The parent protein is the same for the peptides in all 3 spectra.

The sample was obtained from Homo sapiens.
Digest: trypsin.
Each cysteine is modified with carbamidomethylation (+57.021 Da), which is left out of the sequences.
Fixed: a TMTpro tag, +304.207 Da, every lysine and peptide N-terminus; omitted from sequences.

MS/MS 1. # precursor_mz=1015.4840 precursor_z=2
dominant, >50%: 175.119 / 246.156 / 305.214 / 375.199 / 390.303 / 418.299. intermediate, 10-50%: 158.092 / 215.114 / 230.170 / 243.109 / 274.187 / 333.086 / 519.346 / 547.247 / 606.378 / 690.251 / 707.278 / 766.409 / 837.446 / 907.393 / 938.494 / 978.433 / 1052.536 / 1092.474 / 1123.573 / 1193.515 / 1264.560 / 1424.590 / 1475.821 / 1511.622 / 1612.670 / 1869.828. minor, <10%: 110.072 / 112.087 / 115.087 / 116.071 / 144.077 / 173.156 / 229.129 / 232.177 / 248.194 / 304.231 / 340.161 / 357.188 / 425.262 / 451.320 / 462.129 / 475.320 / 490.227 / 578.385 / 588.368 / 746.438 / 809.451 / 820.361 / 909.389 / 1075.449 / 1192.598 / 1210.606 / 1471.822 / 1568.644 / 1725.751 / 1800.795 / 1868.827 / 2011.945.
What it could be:
#1 LTSCATNASICGDEAR 0.99
Peak labels: 112.087: immonium R-NH3, 158.092: y1-NH3, 175.119: y1, 229.129: y2-NH3, 246.156: y2, 305.214: intact tag, 333.086: int. CGD, 357.188: y3-H2O, 375.199: y3, 390.303: a1, 418.299: b1, 462.129: int. CGDE, 490.227: y4, 519.346: b2, 547.247: y5, 578.385: a3, 588.368: b3-H2O, 606.378: b3, 690.251: y6-NH3, 707.278: y6, 766.409: b4, 809.451: a5, 820.361: y7, 837.446: b5, 907.393: y8, 938.494: b6, 978.433: y9, 1052.536: b7, 1075.449: y10-NH3, 1092.474: y10, 1123.573: b8, 1192.598: b9-H2O, 1193.515: y11, 1210.606: b9, 1264.560: y12, 1424.590: y13, 1511.622: y14, 1612.670: y15

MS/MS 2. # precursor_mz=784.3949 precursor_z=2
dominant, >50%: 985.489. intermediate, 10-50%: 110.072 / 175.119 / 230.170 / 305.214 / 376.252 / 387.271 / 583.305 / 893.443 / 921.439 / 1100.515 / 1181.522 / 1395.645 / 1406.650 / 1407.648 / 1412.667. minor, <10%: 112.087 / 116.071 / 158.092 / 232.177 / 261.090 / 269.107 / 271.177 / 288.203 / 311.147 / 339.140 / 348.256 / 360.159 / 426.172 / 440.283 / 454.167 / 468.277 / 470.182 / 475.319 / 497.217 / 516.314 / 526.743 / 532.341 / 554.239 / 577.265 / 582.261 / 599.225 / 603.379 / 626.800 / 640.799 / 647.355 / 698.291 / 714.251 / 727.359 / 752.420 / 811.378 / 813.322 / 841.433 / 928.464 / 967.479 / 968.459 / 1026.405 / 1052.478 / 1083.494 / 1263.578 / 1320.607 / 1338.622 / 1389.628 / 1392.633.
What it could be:
#1 YDGSGHMEVLR 0.99
Peak labels: 110.072: immonium H, 112.087: immonium R-NH3, 158.092: y1-NH3, 175.119: y1, 261.090: int. ME, 269.107: int. HM, 271.177: y2-NH3, 288.203: y2, 305.214: intact tag, 339.140: int. GSGH, 360.159: int. MEV, 387.271: y3, 440.283: a1, 468.277: b1, 497.217: int. HMEV, 516.314: y4, 526.743: b7++, 582.261: b8-H2O++, 583.305: b2, 640.799: b9++, 647.355: y5, 727.359: b4, 841.433: y7, 893.443: a6, 921.439: b6, 928.464: y8, 967.479: y9-H2O, 968.459: y9-NH3, 985.489: y9, 1052.478: b7, 1083.494: y10-NH3, 1100.515: y10, 1181.522: b8

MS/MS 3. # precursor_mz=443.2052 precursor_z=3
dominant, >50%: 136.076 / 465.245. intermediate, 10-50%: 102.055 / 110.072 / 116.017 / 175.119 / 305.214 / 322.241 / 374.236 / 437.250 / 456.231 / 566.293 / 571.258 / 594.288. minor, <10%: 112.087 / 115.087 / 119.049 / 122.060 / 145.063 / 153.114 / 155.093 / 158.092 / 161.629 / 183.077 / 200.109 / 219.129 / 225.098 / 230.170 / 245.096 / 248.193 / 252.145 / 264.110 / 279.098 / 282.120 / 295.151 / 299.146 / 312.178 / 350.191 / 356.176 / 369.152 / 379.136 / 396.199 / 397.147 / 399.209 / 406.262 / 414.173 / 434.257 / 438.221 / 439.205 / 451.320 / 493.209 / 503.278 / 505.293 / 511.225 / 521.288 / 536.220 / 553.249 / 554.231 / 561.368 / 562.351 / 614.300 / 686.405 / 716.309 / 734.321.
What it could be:
#1 CEYDGSHR 0.99
Peak labels: 102.055: immonium E, 110.072: immonium H, 112.087: immonium R-NH3, 136.076: immonium Y, 145.063: int. GS, 158.092: y1-NH3, 175.119: y1, 200.109: y3++, 225.098: int. SH, 264.110: int. GSH-H2O, 279.098: int. YD, 282.120: int. GSH, 295.151: y2-NH3, 305.214: intact tag, 312.178: y2, 397.147: int. DGSH, 399.209: y3, 437.250: a1, 438.221: y4-H2O, 439.205: y4-NH3, 456.231: y4, 465.245: b1, 553.249: y5-H2O, 554.231: y5-NH3, 566.293: a2, 571.258: y5, 594.288: b2, 716.309: y6-H2O, 734.321: y6

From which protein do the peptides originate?
Prolow-density lipoprotein receptor-related protein 1 (LRP1, Q07954).